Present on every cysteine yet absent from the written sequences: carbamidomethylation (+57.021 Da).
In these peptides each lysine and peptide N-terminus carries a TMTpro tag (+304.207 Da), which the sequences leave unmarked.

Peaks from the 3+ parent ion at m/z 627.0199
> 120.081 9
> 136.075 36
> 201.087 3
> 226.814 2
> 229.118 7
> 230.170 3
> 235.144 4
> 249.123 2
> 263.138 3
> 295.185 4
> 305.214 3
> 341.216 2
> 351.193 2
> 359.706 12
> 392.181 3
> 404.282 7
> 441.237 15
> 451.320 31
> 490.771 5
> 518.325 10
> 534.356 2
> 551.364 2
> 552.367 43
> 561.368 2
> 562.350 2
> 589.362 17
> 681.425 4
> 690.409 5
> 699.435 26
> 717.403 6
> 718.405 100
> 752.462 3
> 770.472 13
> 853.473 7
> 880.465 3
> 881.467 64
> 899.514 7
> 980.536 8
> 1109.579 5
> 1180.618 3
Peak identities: 718.405 [b4+]; 881.467 [b5+]; 552.367 [y2+]; 136.075 [imm Y]; 451.320 [y1+]; 699.435 [y3+]; 589.362 [b3+]; 770.472 [y4+]; 518.325 [b2+]; 120.081 [imm F]; 980.536 [b6+]; 404.282 [b1+]; 899.514 [y5+]; 853.473 [a5+]; 229.118 [internal VE]; 690.409 [a4+]; 1109.579 [b7+]; 681.425 [y3-H2O+]; 235.144 [internal YV-CO]; 263.138 [internal YV]; 305.214 [intact tag]; 392.181 [internal EYV]; 201.087 [internal AE]; 1180.618 [b8+]; 752.462 [y4-H2O+]; 341.216 [y3-H2O++]; 561.368 [a3+]; 534.356 [y2-H2O+]; 249.123 [internal FT]
ID: VNAEYVEAFTK, probability 99%
Formula: C74[13C]14H137N15[15N]4O25 | Explained intensity: 89% | Residues whose order the peaks leave open: none

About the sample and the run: Proteolysis was carried out with trypsin. The instrument was Orbitrap Fusion Lumos.